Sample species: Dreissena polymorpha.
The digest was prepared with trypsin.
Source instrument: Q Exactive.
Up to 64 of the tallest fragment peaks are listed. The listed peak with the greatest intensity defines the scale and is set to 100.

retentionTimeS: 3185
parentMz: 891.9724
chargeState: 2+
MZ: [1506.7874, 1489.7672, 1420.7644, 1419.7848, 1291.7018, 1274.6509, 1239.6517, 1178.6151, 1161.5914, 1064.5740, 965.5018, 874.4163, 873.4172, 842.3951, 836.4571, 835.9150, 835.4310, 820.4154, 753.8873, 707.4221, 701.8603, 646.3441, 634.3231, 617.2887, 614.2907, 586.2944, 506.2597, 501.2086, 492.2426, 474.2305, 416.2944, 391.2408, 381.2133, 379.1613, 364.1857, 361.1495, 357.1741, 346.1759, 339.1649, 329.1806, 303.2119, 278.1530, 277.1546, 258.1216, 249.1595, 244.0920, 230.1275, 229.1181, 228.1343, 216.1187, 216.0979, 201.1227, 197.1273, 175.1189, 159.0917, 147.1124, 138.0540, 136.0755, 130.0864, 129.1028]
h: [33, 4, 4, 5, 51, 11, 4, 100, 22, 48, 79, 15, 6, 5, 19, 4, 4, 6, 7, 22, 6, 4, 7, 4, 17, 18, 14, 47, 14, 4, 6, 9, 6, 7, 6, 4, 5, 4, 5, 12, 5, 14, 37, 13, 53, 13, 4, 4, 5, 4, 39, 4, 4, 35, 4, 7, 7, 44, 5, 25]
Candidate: LYSQLNVEEYQLKR, probability 0.99
Mass error: -0.5 ppm; Bonds covered: 12 of 13; Precursor neutral mass: 1781.930 Da; Order not shown by the fragments: Y10-Q11
Fragment annotation:
  175.1189 y(1)
  303.2119 y(2)
  416.2944 y(3)
  707.4221 y(5)
  836.4571 y(6)
  965.5018 y(7)
  1064.5740 y(8)
  1178.6151 y(9)
  1291.7018 y(10)
  646.3441 y(10)++
  1506.7874 y(12)
  753.8873 y(12)++
  835.4310 y(13)++
  277.1546 b(2)
  364.1857 b(3)
  492.2426 b(4)
  1161.5914 y(9)-NH3
  1274.6509 y(10)-NH3
  701.8603 y(11)-NH3++
  1489.7672 y(12)-NH3
  346.1759 b(3)-H2O
  474.2305 b(4)-H2O
  249.1595 a(2)
  201.1227 int VE-CO
  216.0979 int SQ
  228.1343 int LN
  229.1181 int VE
  329.1806 int SQL
  361.1495 int YSQ-H2O
  379.1613 int YSQ
  136.0755 imm Y